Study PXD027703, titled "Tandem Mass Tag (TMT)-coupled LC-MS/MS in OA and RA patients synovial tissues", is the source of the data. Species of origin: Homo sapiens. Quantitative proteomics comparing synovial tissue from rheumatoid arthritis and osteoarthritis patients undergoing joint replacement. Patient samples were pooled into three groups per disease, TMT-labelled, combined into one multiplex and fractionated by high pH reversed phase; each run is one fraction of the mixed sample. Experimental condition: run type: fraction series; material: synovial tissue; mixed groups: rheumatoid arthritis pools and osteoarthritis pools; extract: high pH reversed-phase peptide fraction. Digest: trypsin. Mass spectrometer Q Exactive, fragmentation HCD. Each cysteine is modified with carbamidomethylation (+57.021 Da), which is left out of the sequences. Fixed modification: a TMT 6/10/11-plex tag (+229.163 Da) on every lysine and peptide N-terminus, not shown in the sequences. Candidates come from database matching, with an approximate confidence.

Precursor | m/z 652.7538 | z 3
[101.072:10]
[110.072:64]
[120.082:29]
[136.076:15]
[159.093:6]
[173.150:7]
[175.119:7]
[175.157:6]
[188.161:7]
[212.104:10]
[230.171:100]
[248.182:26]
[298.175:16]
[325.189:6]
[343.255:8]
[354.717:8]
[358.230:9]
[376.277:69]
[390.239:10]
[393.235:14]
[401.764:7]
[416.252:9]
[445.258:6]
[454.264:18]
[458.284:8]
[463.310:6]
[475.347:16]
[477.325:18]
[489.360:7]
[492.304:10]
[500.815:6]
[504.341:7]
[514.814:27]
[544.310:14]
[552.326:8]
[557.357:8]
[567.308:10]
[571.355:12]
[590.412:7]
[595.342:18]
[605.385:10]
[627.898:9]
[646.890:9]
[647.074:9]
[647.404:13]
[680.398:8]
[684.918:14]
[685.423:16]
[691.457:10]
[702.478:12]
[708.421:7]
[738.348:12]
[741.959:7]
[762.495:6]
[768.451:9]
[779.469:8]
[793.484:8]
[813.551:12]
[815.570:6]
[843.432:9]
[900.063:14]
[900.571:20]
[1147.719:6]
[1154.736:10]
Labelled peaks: 376.277: y1, 475.347: y2, 702.478: y4, 1154.736: y8, 358.230: b1, 445.258: b2, 401.764: b3++, 514.814: b5++, 571.355: b6++, 627.898: b7++, 684.918: b8++, 647.074: parent-NH3+++, 680.398: PEILNL internal, 101.072: immonium Q, 230.171: whole tag, 647.404: parent-NH3+++ isotope, 685.423: b8++ isotope
First choice: QSKPEILNLVK, probability 99%
Theoretical neutral mass: 1955.2388 Da | Precursor error: +0.4 ppm | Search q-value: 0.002 | From protein: Collagen alpha-3(VI) chain (COL6A3, P12111) | Measured neutral mass: 1955.240 Da | Cleavage: one end was not made by the enzyme | Residues the ladder does not order: P4-E5